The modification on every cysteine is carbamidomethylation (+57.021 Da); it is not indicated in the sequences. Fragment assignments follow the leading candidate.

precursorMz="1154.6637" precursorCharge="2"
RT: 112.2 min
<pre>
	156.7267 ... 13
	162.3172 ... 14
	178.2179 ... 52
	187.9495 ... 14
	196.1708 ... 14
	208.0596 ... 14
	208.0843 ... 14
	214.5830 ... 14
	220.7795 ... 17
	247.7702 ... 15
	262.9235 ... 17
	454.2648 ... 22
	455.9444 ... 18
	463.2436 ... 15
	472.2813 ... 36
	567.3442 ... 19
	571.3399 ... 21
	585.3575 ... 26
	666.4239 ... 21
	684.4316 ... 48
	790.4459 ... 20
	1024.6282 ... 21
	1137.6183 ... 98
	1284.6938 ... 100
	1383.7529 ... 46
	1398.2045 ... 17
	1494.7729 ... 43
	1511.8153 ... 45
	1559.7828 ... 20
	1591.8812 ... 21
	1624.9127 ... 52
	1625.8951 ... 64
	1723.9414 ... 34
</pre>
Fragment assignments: 790.4459 -> y7, 1137.6183 -> y10, 1284.6938 -> y11, 1383.7529 -> y12, 1511.8153 -> y13, 1624.9127 -> y14, 1723.9414 -> y15, 472.2813 -> b5, 585.3575 -> b6, 684.4316 -> b7, 1024.6282 -> b10, 571.3399 -> y5-NH3, 1494.7729 -> y13-NH3, 454.2648 -> b5-H2O, 567.3442 -> b6-H2O, 666.4239 -> b7-H2O
Candidates, best first:
  LLTSGIVIQVFPLHDSEALKK, 0.90
Modifications: none; Explained intensity: 65%; Cleavages seen: 8 of 20; Protein match: Anoctamin-10 (ANO10, Q9NW15); Position in protein: 161-181; Neutral mass: 2307.313 Da; Residues whose order the peaks leave open: L1-G5, P12-H14, D15-K21

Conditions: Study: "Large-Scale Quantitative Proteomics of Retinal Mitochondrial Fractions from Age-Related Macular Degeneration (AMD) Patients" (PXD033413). Taxonomy: Homo sapiens. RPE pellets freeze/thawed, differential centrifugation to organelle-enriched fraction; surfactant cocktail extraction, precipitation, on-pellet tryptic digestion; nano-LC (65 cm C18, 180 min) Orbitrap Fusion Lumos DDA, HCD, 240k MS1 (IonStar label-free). Sample details: material: retinal pigment epithelium, organelle-enriched fraction; clinical group: early AMD (Minnesota Grading System stage 2). The sample was digested using trypsin. These spectra were measured on Orbitrap Fusion Lumos.